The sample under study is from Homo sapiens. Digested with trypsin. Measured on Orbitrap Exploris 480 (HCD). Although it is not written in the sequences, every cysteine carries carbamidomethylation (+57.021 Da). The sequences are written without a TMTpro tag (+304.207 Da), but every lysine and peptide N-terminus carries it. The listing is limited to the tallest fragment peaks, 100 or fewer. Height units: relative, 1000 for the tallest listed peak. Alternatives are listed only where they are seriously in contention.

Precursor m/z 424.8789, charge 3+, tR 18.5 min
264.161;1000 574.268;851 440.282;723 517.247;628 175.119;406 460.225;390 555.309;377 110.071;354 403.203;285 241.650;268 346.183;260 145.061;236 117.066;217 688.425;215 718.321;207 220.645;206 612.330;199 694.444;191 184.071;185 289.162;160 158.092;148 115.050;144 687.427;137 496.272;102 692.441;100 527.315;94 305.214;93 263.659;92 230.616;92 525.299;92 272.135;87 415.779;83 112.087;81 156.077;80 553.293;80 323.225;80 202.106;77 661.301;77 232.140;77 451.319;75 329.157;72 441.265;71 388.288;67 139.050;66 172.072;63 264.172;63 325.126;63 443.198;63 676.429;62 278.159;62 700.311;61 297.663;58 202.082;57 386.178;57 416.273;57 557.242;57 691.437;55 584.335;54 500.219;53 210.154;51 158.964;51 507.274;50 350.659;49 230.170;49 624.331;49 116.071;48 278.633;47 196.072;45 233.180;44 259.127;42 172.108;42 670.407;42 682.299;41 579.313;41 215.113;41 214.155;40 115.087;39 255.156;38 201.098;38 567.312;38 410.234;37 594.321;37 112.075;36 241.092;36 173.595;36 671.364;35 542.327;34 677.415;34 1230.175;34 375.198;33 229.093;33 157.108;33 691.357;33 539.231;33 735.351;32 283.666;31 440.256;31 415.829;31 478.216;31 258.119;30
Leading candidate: SYGSGGGGGGGR (confidence 99%)
Chemical formula: C45[13C]7H82N16[15N]2O19
Monoisotopic mass: 1271.6179 Da
Cleavages seen: 10 of 11
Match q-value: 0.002
Species: Homo sapiens
Neutral mass: 1271.615 Da
Peptide ends: one end was not made by the enzyme
Stretches of unproven order: S1-Y2
Explained peaks:
R-NH3 immonium	112.087
GG internal	115.050
GS-CO internal	117.066
GS internal	145.061
y1-H2O	157.108
y1-NH3	158.092
GGG internal	172.072
y4(2+)	173.595
y1	175.119
GSG-H2O internal	184.071
GSG internal	202.082
y5(2+)	202.106
y2-NH3	215.113
GGGG internal	229.093
y6(2+)	230.616
y2	232.140
y7(2+)	259.127
y3-NH3	272.135
y3	289.162
tag ion	305.214
y4-NH3	329.157
y4	346.183
y10-H2O(2+)	350.659
y5-NH3	386.178
y5	403.203
y6-NH3	443.198
y6	460.225
y7-NH3	500.219
y7	517.247
a2	527.315
b2	555.309
y8-NH3	557.242
y8	574.268
a3	584.335
b3-H2O	594.321
b3	612.330
y9	661.301
y10-H2O	700.311
y10	718.321